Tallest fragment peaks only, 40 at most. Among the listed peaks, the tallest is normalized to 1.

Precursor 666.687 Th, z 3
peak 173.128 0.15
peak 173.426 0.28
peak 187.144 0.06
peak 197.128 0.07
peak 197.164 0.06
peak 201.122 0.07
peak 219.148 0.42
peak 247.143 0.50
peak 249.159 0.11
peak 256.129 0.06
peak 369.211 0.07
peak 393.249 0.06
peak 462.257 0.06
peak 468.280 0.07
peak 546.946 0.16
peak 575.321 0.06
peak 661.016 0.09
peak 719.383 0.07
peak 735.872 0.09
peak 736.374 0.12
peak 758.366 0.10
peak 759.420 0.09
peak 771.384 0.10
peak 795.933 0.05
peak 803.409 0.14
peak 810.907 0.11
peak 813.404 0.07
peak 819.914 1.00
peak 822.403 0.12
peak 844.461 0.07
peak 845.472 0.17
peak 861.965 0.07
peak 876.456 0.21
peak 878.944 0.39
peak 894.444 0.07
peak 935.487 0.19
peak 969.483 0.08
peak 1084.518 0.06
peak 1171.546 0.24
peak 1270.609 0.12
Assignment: VFIPASLVSDSYEKDLSK
Estimated confidence: very strong
PTMs: none
Elemental formula: C91H144N20O30
Calculated monoisotopic mass: 1997.0357 Da
Explained intensity: 63%
Cleavages seen: 10 of 17
Precursor neutral mass: 1997.039 Da
Annotation:
173.128,int(SL-CO)
201.122,int(SL)
219.148,a2
247.143,b2
256.129,int(PAS)
369.211,int(IPAS)
462.257,y4
468.280,int(PASLV)
546.946,y15³⁺
661.016,prec-NH3³⁺
719.383,y6
735.872,y13²⁺
736.374,y13²⁺ iso1
771.384,y14²⁺
810.907,y15-H2O²⁺
819.914,y15²⁺
876.456,y16²⁺
969.483,y8
1084.518,y9
1171.546,y10
1270.609,y11

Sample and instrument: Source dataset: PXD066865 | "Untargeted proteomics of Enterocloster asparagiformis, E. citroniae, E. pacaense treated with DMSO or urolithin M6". Sample details: material: cell lysate; treatment: vehicle (DMSO); time: 4 h. Protein cleavage by trypsin. The instrument used was Orbitrap Fusion.